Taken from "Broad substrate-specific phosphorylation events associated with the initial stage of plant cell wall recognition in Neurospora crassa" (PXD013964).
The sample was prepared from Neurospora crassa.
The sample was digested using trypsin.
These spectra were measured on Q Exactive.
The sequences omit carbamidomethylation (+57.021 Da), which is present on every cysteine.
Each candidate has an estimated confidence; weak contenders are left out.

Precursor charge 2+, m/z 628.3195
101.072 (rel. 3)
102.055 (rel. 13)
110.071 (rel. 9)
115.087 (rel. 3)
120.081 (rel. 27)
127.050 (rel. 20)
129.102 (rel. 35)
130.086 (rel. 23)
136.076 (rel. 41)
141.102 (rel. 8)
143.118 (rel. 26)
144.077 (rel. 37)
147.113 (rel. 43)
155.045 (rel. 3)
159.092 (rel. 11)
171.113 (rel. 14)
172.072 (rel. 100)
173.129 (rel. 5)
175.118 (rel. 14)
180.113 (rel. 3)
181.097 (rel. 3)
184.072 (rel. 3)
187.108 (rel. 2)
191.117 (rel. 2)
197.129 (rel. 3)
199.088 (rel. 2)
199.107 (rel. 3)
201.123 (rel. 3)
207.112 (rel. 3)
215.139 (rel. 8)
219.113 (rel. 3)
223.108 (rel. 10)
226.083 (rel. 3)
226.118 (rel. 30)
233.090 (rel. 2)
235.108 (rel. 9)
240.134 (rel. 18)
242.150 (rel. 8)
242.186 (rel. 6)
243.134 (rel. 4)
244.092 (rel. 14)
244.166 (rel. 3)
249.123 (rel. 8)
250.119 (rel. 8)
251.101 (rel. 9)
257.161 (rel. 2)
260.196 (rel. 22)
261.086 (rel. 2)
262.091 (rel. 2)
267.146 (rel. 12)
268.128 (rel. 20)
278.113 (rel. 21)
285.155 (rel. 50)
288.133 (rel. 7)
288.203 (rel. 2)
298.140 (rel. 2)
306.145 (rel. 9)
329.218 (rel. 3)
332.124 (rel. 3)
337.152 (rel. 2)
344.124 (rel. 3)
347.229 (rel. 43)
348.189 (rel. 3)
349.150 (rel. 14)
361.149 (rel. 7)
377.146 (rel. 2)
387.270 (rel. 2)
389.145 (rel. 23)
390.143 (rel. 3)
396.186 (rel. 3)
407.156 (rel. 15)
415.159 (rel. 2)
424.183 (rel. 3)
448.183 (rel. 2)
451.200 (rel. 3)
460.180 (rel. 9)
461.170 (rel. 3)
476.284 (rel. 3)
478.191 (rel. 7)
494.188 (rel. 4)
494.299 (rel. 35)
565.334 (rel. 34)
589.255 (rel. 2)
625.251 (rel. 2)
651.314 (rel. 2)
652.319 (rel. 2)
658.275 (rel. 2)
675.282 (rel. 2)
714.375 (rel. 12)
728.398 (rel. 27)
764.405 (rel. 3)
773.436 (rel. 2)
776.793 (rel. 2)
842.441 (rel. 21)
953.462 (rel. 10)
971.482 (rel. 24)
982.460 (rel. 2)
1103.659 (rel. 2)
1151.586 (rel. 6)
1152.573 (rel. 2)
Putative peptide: NGLENYAFSLK
Conf.: 99%
Error: -0.0 ppm
Bond coverage: 9 of 10
Organism: Neurospora crassa
Residues whose order the peaks leave open: N1-G2
Peak assignments: 102.055 (immonium E), 120.081 (immonium F), 129.102 (y_1-H2O), 130.086 (y_1-NH3), 136.076 (immonium Y), 143.118 (internal GL-CO), 144.077 (a_2), 147.113 (y_1), 155.045 (b_2-NH3), 171.113 (internal GL), 172.072 (b_2), 173.129 (internal SL-CO), 191.117 (internal AF-CO), 201.123 (internal SL), 207.112 (internal YA-CO), 215.139 (internal LE-CO), 219.113 (internal AF), 226.083 (internal EN-H2O), 235.108 (internal YA), 242.186 (y_2-H2O), 243.134 (internal LE), 244.092 (internal EN), 250.119 (internal NY-CO), 257.161 (a_3), 260.196 (y_2), 267.146 (b_3-H2O), 268.128 (b_3-NH3), 278.113 (internal NY), 285.155 (b_3), 288.133 (internal AFS-H2O), 306.145 (internal AFS), 329.218 (y_3-H2O), 347.229 (y_3), 348.189 (internal FSL), 349.150 (internal NYA), 389.145 (internal ENY-H2O), 396.186 (b_4-H2O), 407.156 (internal ENY), 476.284 (y_4-H2O), 478.191 (internal ENYA), 494.299 (y_4), 565.334 (y_5), 728.398 (y_6), 842.441 (y_7), 971.482 (y_8)